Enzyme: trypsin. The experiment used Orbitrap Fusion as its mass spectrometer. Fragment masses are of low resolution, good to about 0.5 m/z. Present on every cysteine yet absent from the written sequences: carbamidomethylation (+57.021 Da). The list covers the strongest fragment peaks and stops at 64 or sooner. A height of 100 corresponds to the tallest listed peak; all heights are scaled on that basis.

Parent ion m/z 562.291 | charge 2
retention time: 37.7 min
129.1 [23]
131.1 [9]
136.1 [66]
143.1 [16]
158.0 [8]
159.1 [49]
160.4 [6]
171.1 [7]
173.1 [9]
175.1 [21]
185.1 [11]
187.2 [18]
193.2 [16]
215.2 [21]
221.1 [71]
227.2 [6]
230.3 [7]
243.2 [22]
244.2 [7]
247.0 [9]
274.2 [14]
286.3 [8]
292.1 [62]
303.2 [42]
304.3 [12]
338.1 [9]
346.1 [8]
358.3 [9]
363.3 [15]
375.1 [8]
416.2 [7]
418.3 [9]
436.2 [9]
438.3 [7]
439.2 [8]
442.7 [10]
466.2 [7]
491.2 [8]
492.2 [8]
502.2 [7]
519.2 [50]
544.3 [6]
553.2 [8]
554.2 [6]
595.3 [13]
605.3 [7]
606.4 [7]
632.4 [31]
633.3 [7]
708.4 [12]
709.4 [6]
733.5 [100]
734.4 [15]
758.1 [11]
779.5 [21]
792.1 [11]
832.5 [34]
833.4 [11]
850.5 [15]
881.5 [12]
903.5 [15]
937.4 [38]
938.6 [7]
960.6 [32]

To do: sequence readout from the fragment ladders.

Precursor neutral mass is 1122.567 Da (m/z 562.291, charge state 2+).

We read the y series from the C-terminus, starting from water plus a proton (19.018):
y1 175.1: +156.1 = R
y(n) 303.2: +128.1 = possibly K/Q, or A + G (order not shown)
y(n) 418.3: +115.1 = D
y(n) 519.2: +100.9 = T
y(n) 632.4: +113.2 = L/I
y(n) 733.5: +101.1 = T
y(n) 832.5: +99.0 = V
y(n) 903.5: +71.0 = A
y(n) 960.6: +57.1 = G
Final y -> MH+: 163.0 = Y

b series, read from the N-terminus, starting from a proton (1.007):
b2 221.1: +220.1 = possibly G + Y (order not shown)
b3 292.1: +71.0 = A
b(n) 605.3: +313.2 = a gap of unknown composition

The steps fix YGAVTLTD[128.1 Da]R, where a mass stands for residues that they leave open. Read L as L or I.

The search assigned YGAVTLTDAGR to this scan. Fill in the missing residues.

128.1 Da is AG, whose residues add up to 128.059.
Whole peptide: calculated 1122.567 Da, measured 1122.567.

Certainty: almost certain
Identified fragments:
y1	175.1
a2	193.2
y2-NH3	215.2
b2	221.1
b3-H2O	274.2
y3-NH3	286.3
b3	292.1
y3	303.2
a4	363.3
y4	418.3
y5-NH3	502.2
y5	519.2
b6	605.3
y6	632.4
y6 isotope	633.3
y7	733.5
y7 isotope	734.4
y8	832.5
y8 isotope	833.4
y9	903.5
y10	960.6